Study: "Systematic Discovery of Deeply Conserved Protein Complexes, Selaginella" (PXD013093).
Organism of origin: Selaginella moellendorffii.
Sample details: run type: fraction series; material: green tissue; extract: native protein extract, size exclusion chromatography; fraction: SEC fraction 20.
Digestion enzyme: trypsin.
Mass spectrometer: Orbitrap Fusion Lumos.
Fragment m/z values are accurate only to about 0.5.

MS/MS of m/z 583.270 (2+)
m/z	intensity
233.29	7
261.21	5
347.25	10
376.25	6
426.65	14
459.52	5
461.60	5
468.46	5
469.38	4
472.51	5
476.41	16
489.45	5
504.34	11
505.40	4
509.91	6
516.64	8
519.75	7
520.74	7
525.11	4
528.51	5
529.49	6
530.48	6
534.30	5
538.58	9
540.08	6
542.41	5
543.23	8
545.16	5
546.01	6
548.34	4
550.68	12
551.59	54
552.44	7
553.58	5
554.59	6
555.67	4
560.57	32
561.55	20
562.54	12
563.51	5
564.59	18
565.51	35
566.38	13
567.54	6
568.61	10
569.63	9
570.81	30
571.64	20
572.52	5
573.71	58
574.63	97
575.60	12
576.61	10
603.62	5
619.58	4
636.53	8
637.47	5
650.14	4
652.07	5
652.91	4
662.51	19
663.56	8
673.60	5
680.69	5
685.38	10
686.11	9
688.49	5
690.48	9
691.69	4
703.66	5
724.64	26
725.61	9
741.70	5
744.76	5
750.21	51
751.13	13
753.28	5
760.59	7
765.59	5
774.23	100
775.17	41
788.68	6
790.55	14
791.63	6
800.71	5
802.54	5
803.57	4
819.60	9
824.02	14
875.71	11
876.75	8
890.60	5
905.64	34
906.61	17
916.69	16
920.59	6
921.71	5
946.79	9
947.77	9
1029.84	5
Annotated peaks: y3+ at 347.25, y4+ at 476.41, y5+ at 662.51, y6+ at 790.55, y7+ at 905.64, b2+ at 261.21, b3+ at 376.25, b4+ at 504.34, b5+ at 690.48, b6+ at 819.60, b7+ at 890.60, b6-NH3+ at 802.54, a2+ at 233.29, prec-H2O++ at 574.63, b4+ isotope at 505.40, y5+ isotope at 663.56, y6+ isotope at 791.63, y7+ isotope at 906.61
Putative peptide: M[Oxidation]LDQWEATR - 0.99
PTMs: oxidation on M1; Monoisotopic mass: 1164.5234 Da; Bond coverage: 6 of 8; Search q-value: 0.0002; Observed mass: 1164.525 Da; Stretches of unproven order: M1-L2, T8-R9